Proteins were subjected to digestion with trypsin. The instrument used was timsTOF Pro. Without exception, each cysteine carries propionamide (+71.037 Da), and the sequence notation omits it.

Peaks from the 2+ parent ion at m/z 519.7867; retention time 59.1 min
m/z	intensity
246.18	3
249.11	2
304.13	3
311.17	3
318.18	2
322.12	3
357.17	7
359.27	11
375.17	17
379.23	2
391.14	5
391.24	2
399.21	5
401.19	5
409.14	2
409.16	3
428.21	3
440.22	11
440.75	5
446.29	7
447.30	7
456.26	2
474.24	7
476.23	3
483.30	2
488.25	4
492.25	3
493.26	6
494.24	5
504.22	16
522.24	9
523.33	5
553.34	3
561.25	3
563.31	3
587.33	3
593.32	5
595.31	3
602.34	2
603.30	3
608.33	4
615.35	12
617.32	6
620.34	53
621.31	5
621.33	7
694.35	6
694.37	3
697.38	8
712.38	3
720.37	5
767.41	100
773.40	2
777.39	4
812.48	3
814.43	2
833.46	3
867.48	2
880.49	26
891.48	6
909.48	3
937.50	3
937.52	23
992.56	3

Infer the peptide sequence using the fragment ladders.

Precursor m/z = 519.7867, charge = 2+, neutral mass = 1037.559 Da.

y fragments, read from the C-terminus, starting with one water and one proton (19.018):
y2 246.18: +227.16 = a gap (could be K + V, in either order)
y3 359.27: +113.09 = L/I
y4 446.29: +87.02 = S
y5 620.34: +174.05 = C(+71.04)
y6 767.41: +147.07 = F
y7 880.49: +113.08 = L/I
y8 937.52: +57.03 = G
Mass difference, last y ion to MH+: 101.05 = T

Sequence with mass gaps: TGLFCSL{227.16}. L stands for leucine or isoleucine, which have the same mass.

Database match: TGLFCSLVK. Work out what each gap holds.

227.16 Da is VK, whose residues add up to 227.163.
The peptide's calculated mass is 1037.558 Da.

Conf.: 99%
Ions assigned:
y6+ 767.41
y5+ 620.34
y7+ 880.49
y8+ 937.52
int CSL 375.17
y3+ 359.27
int CSLV 474.24
y4+ 446.29
y7++ 440.75
int FC 322.12
y2+ 246.18
int GLF 318.18
y5-H2O+ 602.34